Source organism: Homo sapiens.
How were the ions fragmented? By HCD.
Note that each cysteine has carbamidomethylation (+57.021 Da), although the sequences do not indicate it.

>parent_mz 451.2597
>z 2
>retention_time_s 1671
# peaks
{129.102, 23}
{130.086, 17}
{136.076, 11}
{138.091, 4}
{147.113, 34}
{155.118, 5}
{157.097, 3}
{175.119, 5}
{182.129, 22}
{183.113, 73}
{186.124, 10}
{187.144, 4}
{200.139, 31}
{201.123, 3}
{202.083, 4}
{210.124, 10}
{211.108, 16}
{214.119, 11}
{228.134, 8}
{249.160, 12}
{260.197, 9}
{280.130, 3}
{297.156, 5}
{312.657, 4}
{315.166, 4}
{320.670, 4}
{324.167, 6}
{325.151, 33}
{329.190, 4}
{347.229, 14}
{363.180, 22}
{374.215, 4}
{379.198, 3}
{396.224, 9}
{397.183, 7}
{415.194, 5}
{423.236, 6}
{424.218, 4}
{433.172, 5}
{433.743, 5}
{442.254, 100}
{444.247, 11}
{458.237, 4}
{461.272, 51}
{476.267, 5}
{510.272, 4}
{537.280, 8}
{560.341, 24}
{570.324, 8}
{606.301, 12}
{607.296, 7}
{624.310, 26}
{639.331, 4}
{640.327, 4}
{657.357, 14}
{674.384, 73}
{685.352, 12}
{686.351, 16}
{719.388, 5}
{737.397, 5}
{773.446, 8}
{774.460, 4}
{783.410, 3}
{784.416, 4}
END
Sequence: QVNVNSIK
Conf.: 0.99
Intensity explained: 74%
Backbone bonds with an ion: 7 of 7
Species: Homo sapiens
Neutral mass: 900.505 Da
Ion assignments: y1-H2O at 129.102 | y1-NH3 at 130.086 | y1 at 147.113 | int SI-H2O at 183.113 | int VN-CO at 186.124 | a2 at 200.139 | int SI at 201.123 | int NS at 202.083 | b2-H2O at 210.124 | b2-NH3 at 211.108 | int VN at 214.119 | b2 at 228.134 | y2 at 260.197 | int NSI-H2O at 297.156 | int NSI at 315.166 | b3-H2O at 324.167 | b3-NH3 at 325.151 | y3 at 347.229 | int NVNS at 415.194 | b4-H2O at 423.236 | b4-NH3 at 424.218 | precursor-H2O(2+) at 442.254 | y4-NH3 at 444.247 | y4 at 461.272 | b5-H2O at 537.280 | y5 at 560.341 | b6-H2O at 624.310 | y6-NH3 at 657.357 | y6 at 674.384 | b7-H2O at 737.397 | y7 at 773.446